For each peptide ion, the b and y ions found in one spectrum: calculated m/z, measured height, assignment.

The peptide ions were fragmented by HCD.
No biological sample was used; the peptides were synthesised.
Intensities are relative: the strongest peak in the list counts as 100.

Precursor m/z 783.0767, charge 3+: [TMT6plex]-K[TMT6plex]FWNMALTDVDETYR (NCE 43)
#1 Mz:175.119 intensity:83.01 ion:y1
#2 Mz:294.218 intensity:13.00 ion:b1^2
#3 Mz:338.182 intensity:10.00 ion:y2
#4 Mz:367.752 intensity:29.00 ion:b2^2
#5 Mz:439.230 intensity:20.00 ion:y3
#6 Mz:460.792 intensity:37.01 ion:b3^2
#7 Mz:517.813 intensity:100.00 ion:b4^2
#8 Mz:568.273 intensity:56.01 ion:y4
#9 Mz:583.333 intensity:45.00 ion:b5^2
#10 Mz:587.428 intensity:15.00 ion:b1
#11 Mz:618.852 intensity:36.01 ion:b6^2
#12 Mz:675.394 intensity:14.00 ion:b7^2
#13 Mz:683.299 intensity:5.00 ion:y5
#14 Mz:734.497 intensity:9.00 ion:b2
#15 Mz:782.368 intensity:36.01 ion:y6
#16 Mz:783.431 intensity:25.00 ion:b9^2
#17 Mz:897.395 intensity:9.00 ion:y7
#18 Mz:998.443 intensity:10.00 ion:y8
#19 Mz:1034.619 intensity:10.00 ion:b4
#20 Mz:1111.527 intensity:8.00 ion:y9
#21 Mz:1165.659 intensity:6.00 ion:b5

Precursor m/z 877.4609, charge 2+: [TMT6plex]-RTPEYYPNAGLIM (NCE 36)
#1 Mz:150.058 intensity:4.00 ion:y1
#2 Mz:263.142 intensity:10.00 ion:y2
#3 Mz:386.271 intensity:5.00 ion:b1
#4 Mz:487.319 intensity:2.00 ion:b2
#5 Mz:520.274 intensity:18.01 ion:b6^2
#6 Mz:568.801 intensity:10.00 ion:b7^2
#7 Mz:625.822 intensity:36.01 ion:b8^2
#8 Mz:661.341 intensity:26.00 ion:b9^2
#9 Mz:689.851 intensity:100.00 ion:b10^2
#10 Mz:713.414 intensity:8.00 ion:b4
#11 Mz:715.381 intensity:2.00 ion:y7
#12 Mz:746.393 intensity:22.00 ion:b11^2
#13 Mz:802.935 intensity:2.00 ion:b12^2
#14 Mz:876.478 intensity:6.00 ion:b5
#15 Mz:1039.541 intensity:13.00 ion:b6
#16 Mz:1250.637 intensity:3.00 ion:b8
#17 Mz:1378.695 intensity:8.00 ion:b10
#18 Mz:1491.779 intensity:2.00 ion:b11

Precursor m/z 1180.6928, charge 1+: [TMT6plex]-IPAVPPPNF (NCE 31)
#1 Mz:280.129 intensity:2.00 ion:y2
#2 Mz:343.254 intensity:42.99 ion:b1
#3 Mz:377.182 intensity:12.00 ion:y3
#4 Mz:440.307 intensity:3.00 ion:b2
#5 Mz:474.235 intensity:58.01 ion:y4
#6 Mz:511.344 intensity:40.99 ion:b3
#7 Mz:571.287 intensity:100.00 ion:y5
#8 Mz:610.413 intensity:77.98 ion:b4
#9 Mz:670.356 intensity:1.00 ion:y6
#10 Mz:707.465 intensity:4.00 ion:b5
#11 Mz:838.446 intensity:2.00 ion:y8

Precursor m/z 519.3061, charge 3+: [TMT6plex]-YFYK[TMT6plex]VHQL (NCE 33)
#1 Mz:132.102 intensity:3.00 ion:y1
#2 Mz:260.160 intensity:10.00 ion:y2
#3 Mz:393.234 intensity:3.00 ion:b1
#4 Mz:397.219 intensity:10.00 ion:y3
#5 Mz:530.815 intensity:58.98 ion:b4^2
#6 Mz:540.302 intensity:5.00 ion:b2
#7 Mz:580.349 intensity:100.00 ion:b5^2
#8 Mz:648.879 intensity:68.02 ion:b6^2
#9 Mz:703.365 intensity:1.00 ion:b3

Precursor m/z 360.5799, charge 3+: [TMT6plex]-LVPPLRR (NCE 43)
#1 Mz:175.119 intensity:60.01 ion:y1
#2 Mz:271.182 intensity:16.00 ion:y4^2
#3 Mz:319.708 intensity:20.00 ion:y5^2
#4 Mz:331.220 intensity:2.00 ion:y2
#5 Mz:343.254 intensity:100.00 ion:b1
#6 Mz:369.243 intensity:2.00 ion:y6^2
#7 Mz:442.323 intensity:43.99 ion:b2
#8 Mz:444.304 intensity:2.00 ion:y3
#9 Mz:541.357 intensity:9.00 ion:y4
#10 Mz:638.410 intensity:5.00 ion:y5

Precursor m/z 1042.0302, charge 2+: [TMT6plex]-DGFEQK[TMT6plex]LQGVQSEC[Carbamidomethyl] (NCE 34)
#1 Mz:179.048 intensity:32.01 ion:y1
#2 Mz:308.091 intensity:8.00 ion:y2
#3 Mz:345.197 intensity:60.01 ion:b1
#4 Mz:395.123 intensity:9.00 ion:y3
#5 Mz:402.219 intensity:12.00 ion:b2
#6 Mz:523.182 intensity:7.00 ion:y4
#7 Mz:549.287 intensity:18.99 ion:b3
#8 Mz:638.869 intensity:39.99 ion:b7^2
#9 Mz:678.330 intensity:32.01 ion:b4
#10 Mz:702.898 intensity:83.98 ion:b8^2
#11 Mz:731.409 intensity:100.00 ion:b9^2
#12 Mz:780.943 intensity:73.00 ion:b10^2
#13 Mz:806.388 intensity:16.00 ion:b5
#14 Mz:844.972 intensity:91.02 ion:b11^2
#15 Mz:888.488 intensity:33.01 ion:b12^2
#16 Mz:920.414 intensity:2.00 ion:y8
#17 Mz:953.010 intensity:40.99 ion:b13^2
#18 Mz:1163.646 intensity:17.00 ion:b6
#19 Mz:1276.730 intensity:12.00 ion:b7
#20 Mz:1277.672 intensity:10.00 ion:y9
#21 Mz:1404.789 intensity:12.00 ion:b8
#22 Mz:1461.810 intensity:7.00 ion:b9
#23 Mz:1560.879 intensity:5.00 ion:b10
#24 Mz:1738.863 intensity:5.00 ion:y13

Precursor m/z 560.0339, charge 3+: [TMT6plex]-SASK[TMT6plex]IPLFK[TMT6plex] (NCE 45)
#1 Mz:317.202 intensity:21.00 ion:b1
#2 Mz:376.276 intensity:40.99 ion:y1
#3 Mz:388.239 intensity:18.01 ion:b2
#4 Mz:416.768 intensity:54.98 ion:b4^2
#5 Mz:473.310 intensity:30.00 ion:b5^2
#6 Mz:475.271 intensity:22.00 ion:b3
#7 Mz:521.837 intensity:2.00 ion:b6^2
#8 Mz:523.344 intensity:45.00 ion:y2
#9 Mz:578.379 intensity:13.00 ion:b7^2
#10 Mz:602.415 intensity:1.00 ion:y6^2
#11 Mz:636.428 intensity:17.00 ion:y3
#12 Mz:645.931 intensity:3.00 ion:y7^2
#13 Mz:651.913 intensity:2.00 ion:b8^2
#14 Mz:681.450 intensity:2.00 ion:y8^2
#15 Mz:733.481 intensity:100.00 ion:y4
#16 Mz:832.529 intensity:14.00 ion:b4
#17 Mz:846.565 intensity:9.00 ion:y5
#18 Mz:945.613 intensity:6.00 ion:b5

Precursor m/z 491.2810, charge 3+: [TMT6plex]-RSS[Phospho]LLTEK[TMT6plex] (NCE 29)
#1 Mz:193.639 intensity:2.00 ion:b1^2
#2 Mz:237.155 intensity:5.00 ion:b2^2
#3 Mz:303.687 intensity:3.00 ion:y3^2
#4 Mz:320.654 intensity:27.00 ion:b3^2
#5 Mz:376.276 intensity:36.01 ion:y1
#6 Mz:377.197 intensity:8.00 ion:b4^2
#7 Mz:433.739 intensity:54.00 ion:b5^2
#8 Mz:484.262 intensity:3.00 ion:b6^2
#9 Mz:505.318 intensity:39.99 ion:y2
#10 Mz:548.784 intensity:4.00 ion:b7^2
#11 Mz:606.366 intensity:100.00 ion:y3
#12 Mz:719.450 intensity:24.00 ion:y4
#13 Mz:832.534 intensity:12.00 ion:y5

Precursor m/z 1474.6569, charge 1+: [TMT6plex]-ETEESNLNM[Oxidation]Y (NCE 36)
#1 Mz:329.117 intensity:2.00 ion:y2
#2 Mz:359.213 intensity:42.99 ion:b1
#3 Mz:460.260 intensity:25.00 ion:b2
#4 Mz:589.303 intensity:54.00 ion:b3
#5 Mz:718.346 intensity:60.01 ion:b4
#6 Mz:805.378 intensity:52.98 ion:b5
#7 Mz:919.421 intensity:100.00 ion:b6
#8 Mz:1032.505 intensity:34.01 ion:b7
#9 Mz:1146.548 intensity:27.00 ion:b8

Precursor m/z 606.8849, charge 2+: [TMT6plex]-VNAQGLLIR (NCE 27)
#1 Mz:175.119 intensity:100.00 ion:y1
#2 Mz:288.203 intensity:4.00 ion:y2
#3 Mz:329.239 intensity:64.01 ion:b1
#4 Mz:443.282 intensity:11.00 ion:b2
#5 Mz:514.319 intensity:7.00 ion:b3
#6 Mz:571.393 intensity:8.00 ion:y5
#7 Mz:642.377 intensity:11.00 ion:b4
#8 Mz:699.399 intensity:14.00 ion:b5
#9 Mz:770.488 intensity:10.00 ion:y7
#10 Mz:812.483 intensity:25.00 ion:b6
#11 Mz:884.531 intensity:39.99 ion:y8
#12 Mz:925.567 intensity:30.00 ion:b7
#13 Mz:1038.651 intensity:28.00 ion:b8

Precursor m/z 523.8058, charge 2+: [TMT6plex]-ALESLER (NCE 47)
#1 Mz:175.119 intensity:100.00 ion:y1
#2 Mz:301.207 intensity:52.00 ion:b1
#3 Mz:304.162 intensity:7.00 ion:y2
#4 Mz:414.291 intensity:36.01 ion:b2
#5 Mz:417.246 intensity:4.00 ion:y3
#6 Mz:504.278 intensity:22.00 ion:y4
#7 Mz:543.334 intensity:60.99 ion:b3
#8 Mz:630.366 intensity:40.99 ion:b4
#9 Mz:633.320 intensity:3.00 ion:y5
#10 Mz:743.450 intensity:3.00 ion:b5
#11 Mz:746.404 intensity:5.00 ion:y6

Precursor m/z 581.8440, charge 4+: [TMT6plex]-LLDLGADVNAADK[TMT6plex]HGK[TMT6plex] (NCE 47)
#1 Mz:285.682 intensity:3.00 ion:y3^2
#2 Mz:343.254 intensity:27.00 ion:b1
#3 Mz:376.276 intensity:11.00 ion:y1
#4 Mz:433.297 intensity:27.00 ion:y2
#5 Mz:456.338 intensity:15.00 ion:b2
#6 Mz:464.311 intensity:9.00 ion:y4^2
#7 Mz:521.824 intensity:2.00 ion:y5^2
#8 Mz:557.343 intensity:3.00 ion:y6^2
#9 Mz:570.356 intensity:17.00 ion:y3
#10 Mz:571.365 intensity:100.00 ion:b3
#11 Mz:592.861 intensity:2.00 ion:y7^2
#12 Mz:649.883 intensity:2.00 ion:y8^2
#13 Mz:684.449 intensity:12.00 ion:b4
#14 Mz:741.471 intensity:29.00 ion:b5
#15 Mz:812.508 intensity:5.00 ion:b6
#16 Mz:927.535 intensity:17.00 ion:b7

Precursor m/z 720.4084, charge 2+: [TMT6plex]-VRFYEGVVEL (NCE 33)
#1 Mz:132.102 intensity:5.00 ion:y1
#2 Mz:261.145 intensity:6.00 ion:y2
#3 Mz:329.239 intensity:1.00 ion:b1
#4 Mz:360.213 intensity:3.00 ion:y3
#5 Mz:462.761 intensity:13.00 ion:b5^2
#6 Mz:485.340 intensity:2.00 ion:b2
#7 Mz:491.271 intensity:11.00 ion:b6^2
#8 Mz:540.806 intensity:52.00 ion:b7^2
#9 Mz:590.340 intensity:71.00 ion:b8^2
#10 Mz:654.861 intensity:100.00 ion:b9^2
#11 Mz:795.471 intensity:1.00 ion:b4
#12 Mz:924.514 intensity:3.00 ion:b5
#13 Mz:981.536 intensity:6.00 ion:b6
#14 Mz:1080.604 intensity:20.00 ion:b7
#15 Mz:1179.672 intensity:13.00 ion:b8
#16 Mz:1308.715 intensity:4.00 ion:b9

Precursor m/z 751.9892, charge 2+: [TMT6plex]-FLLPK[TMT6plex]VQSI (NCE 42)
#1 Mz:132.102 intensity:3.00 ion:y1
#2 Mz:219.134 intensity:1.00 ion:y2
#3 Mz:377.239 intensity:89.01 ion:b1
#4 Mz:490.323 intensity:100.00 ion:b2
#5 Mz:529.362 intensity:26.00 ion:b5^2
#6 Mz:578.897 intensity:10.00 ion:b6^2
#7 Mz:603.407 intensity:70.02 ion:b3
#8 Mz:642.926 intensity:9.00 ion:b7^2
#9 Mz:686.442 intensity:1.00 ion:b8^2
#10 Mz:803.519 intensity:5.00 ion:y5
#11 Mz:900.572 intensity:64.99 ion:y6
#12 Mz:1013.656 intensity:9.00 ion:y7
#13 Mz:1126.740 intensity:5.00 ion:y8